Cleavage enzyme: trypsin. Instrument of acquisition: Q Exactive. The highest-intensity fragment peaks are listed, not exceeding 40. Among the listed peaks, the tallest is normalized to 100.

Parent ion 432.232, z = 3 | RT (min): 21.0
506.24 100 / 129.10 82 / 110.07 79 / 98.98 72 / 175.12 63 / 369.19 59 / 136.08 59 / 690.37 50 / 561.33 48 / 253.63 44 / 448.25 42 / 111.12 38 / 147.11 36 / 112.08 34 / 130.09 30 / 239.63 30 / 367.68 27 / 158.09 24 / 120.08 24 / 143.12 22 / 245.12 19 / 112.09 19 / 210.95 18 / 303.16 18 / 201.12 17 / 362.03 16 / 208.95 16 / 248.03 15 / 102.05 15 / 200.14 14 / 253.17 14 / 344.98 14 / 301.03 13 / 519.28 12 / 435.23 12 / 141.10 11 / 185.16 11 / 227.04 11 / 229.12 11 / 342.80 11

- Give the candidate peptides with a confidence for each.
  #1 RPDHVELSVSR | 0.99

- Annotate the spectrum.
  175.12: y1 | 448.25: y4 | 561.33: y5 | 690.37: y6 | 369.19: b3 | 506.24: b4 | 253.63: b4²⁺ | 303.16: b5²⁺ | 367.68: b6²⁺ | 158.09: y1-NH3 | 245.12: y2-NH3 | 201.12: internal LS | 229.12: internal VE | 102.05: immonium E | 110.07: immonium H | 112.09: immonium R-NH3